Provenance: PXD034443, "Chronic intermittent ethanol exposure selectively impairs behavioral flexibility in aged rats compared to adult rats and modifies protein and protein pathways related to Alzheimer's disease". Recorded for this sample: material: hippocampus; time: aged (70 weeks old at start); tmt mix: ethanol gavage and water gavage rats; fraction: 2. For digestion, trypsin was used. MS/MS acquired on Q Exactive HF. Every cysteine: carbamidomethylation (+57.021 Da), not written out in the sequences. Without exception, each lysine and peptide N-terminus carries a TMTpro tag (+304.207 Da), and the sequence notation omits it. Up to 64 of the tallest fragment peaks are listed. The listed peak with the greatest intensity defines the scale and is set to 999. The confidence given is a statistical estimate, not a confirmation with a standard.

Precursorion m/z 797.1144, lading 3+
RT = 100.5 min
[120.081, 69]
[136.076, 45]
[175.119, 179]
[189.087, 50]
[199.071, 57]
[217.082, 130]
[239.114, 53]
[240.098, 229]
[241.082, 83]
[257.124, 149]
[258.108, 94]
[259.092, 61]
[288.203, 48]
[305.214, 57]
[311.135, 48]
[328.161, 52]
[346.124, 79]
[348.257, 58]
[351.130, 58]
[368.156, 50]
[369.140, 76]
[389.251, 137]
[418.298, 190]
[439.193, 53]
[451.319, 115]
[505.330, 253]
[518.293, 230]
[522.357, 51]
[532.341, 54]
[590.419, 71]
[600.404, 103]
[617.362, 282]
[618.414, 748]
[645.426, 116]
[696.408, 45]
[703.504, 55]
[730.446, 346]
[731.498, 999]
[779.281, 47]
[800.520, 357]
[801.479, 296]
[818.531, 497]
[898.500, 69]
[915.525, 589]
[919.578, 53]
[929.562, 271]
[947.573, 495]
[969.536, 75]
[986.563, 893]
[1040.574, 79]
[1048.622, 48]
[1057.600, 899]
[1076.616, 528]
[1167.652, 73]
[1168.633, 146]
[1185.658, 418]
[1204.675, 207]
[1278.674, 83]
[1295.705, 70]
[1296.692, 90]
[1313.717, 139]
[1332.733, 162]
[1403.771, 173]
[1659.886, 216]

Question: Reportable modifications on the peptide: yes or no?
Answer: No, none to report.

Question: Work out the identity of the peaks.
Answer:
* 175.119 = y1
* 288.203 = y2
* 389.251 = y3
* 518.293 = y4
* 617.362 = y5
* 730.446 = y6
* 801.479 = y7
* 915.525 = y8
* 986.563 = y9
* 1057.600 = y10
* 1185.658 = y11
* 1313.717 = y12
* 418.298 = b1
* 505.330 = b2
* 618.414 = b3
* 731.498 = b4
* 818.531 = b5
* 947.573 = b6
* 1076.616 = b7
* 1204.675 = b8
* 1332.733 = b9
* 1403.771 = b10
* 1659.886 = b13
* 898.500 = y8-NH3
* 969.536 = y9-NH3
* 1040.574 = y10-NH3
* 1167.652 = y11-H2O
* 1168.633 = y11-NH3
* 1295.705 = y12-H2O
* 1296.692 = y12-NH3
* 600.404 = b3-H2O
* 800.520 = b5-H2O
* 929.562 = b6-H2O
* 590.419 = a3
* 703.504 = a4
* 919.578 = a6
* 1048.622 = a7
* 189.087 = internal SE-CO
* 199.071 = internal SE-H2O
* 217.082 = internal SE
* 240.098 = internal EQ-H2O
* 241.082 = internal EE-H2O
* 257.124 = internal QQ
* 258.108 = internal EQ
* 259.092 = internal EE
* 328.161 = internal QQA
* 346.124 = internal SEE
* 305.214 = cleaved tag

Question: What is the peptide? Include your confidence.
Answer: LSLLSEEQQAANALVETIR (99%)

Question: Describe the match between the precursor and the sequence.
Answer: That is an error of +1.2 ppm, since the calculated m/z is 797.1134.

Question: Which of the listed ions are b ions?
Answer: b1, b2, b3, b4, b5, b6, b7, b8, b9, b10 and b13.

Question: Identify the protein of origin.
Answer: RCG23015, isoform CRA_a (rCG_23015, A6KRC4), residues 872 to 890.